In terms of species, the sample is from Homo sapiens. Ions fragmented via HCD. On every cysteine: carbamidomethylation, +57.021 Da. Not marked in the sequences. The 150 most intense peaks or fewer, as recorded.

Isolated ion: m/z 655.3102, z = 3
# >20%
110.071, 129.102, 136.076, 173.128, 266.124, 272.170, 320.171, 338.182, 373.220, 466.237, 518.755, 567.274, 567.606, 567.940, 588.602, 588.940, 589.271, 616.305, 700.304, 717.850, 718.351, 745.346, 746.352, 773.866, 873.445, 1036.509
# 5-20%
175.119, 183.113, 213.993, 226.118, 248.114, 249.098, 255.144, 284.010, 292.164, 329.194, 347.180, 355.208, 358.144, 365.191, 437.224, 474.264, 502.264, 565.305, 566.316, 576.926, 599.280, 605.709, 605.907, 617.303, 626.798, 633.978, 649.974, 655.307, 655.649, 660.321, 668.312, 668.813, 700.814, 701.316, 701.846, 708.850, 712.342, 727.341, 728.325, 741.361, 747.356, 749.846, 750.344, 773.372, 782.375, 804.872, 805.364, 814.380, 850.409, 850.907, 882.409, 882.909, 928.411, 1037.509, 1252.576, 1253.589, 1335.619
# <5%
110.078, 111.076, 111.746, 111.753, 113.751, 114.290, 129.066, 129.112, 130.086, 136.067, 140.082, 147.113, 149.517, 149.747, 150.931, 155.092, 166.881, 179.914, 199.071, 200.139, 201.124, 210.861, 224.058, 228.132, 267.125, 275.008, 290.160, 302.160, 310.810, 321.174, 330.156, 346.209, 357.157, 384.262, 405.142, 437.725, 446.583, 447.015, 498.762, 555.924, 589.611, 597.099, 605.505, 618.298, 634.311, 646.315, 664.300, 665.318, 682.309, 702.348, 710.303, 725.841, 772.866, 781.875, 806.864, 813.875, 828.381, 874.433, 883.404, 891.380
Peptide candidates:
* SIHQVM(+15.99)SEYKENETPR (near certain)
Modified residues: oxidation on M6 | Molecular formula: C82H130N24O30S | Monoisotopic mass: 1962.9105 Da | Matched intensity: 69% | Cleavages seen: 13 of 15 | Source protein: Putative ankyrin repeat domain-containing protein 26-like protein (ANKRD26P1, Q6NSI1) | Residues: 215-230 | Neutral mass: 1962.909 Da | Order not fixed by the main ion series: S1-I2, S7-E8
Fragment assignments: 110.071: H immonium | 111.076: H immonium+i | 136.076: Y immonium | 173.128: a2 | 175.119: y1 | 183.113: b2-H2O | 200.139: internal QV-CO | 201.124: b2 | 228.132: internal QV | 255.144: y2-NH3 | 266.124: internal HQ | 267.125: internal HQ+i | 272.170: y2 | 292.164: internal YK | 320.171: b3-H2O | 321.174: b3-H2O+i | 338.182: b3 | 355.208: y3-H2O | 365.191: internal HQV | 373.220: y3 | 437.224: y7²⁺ | 437.725: y7²⁺+i | 466.237: b4 | 502.264: y4 | 518.755: y8²⁺ | 565.305: b5 | 588.602: y14³⁺ | 588.940: y14³⁺+i | 589.271: y14³⁺+2i | 599.280: y5-NH3 | 616.305: y5 | 617.303: y5+i | 626.798: y10²⁺ | 633.978: precursor-CH4SO³⁺ | 634.311: precursor-CH4SO³⁺+i | 655.307: precursor³⁺ | 668.312: y11-CH4SO²⁺ | 668.813: y11-CH4SO²⁺+i | 700.304: y11²⁺ | 712.342: b6 | 717.850: y12-CH4SO²⁺ | 718.351: y12-CH4SO²⁺+i | 727.341: y6-H2O | 728.325: y6-NH3 | 745.346: y6 | 746.352: y6+i | 747.356: y6+2i | 749.846: y12²⁺ | 750.344: y12²⁺+i | 781.875: y13-CH4SO²⁺ | 782.375: y13-CH4SO²⁺+i | 804.872: y13-H2O²⁺ | 805.364: y13-NH3²⁺ | 813.875: y13²⁺ | 850.409: y14-CH4SO²⁺ | 850.907: y14-CH4SO²⁺+i | 873.445: y7 | 882.409: y14²⁺ | 882.909: y14²⁺+i | 883.404: y14²⁺+2i | 928.411: b8 | 1036.509: y8 | 1037.509: y8+i | 1252.576: y10 | 1253.589: y10+i | 1335.619: y11-CH4SO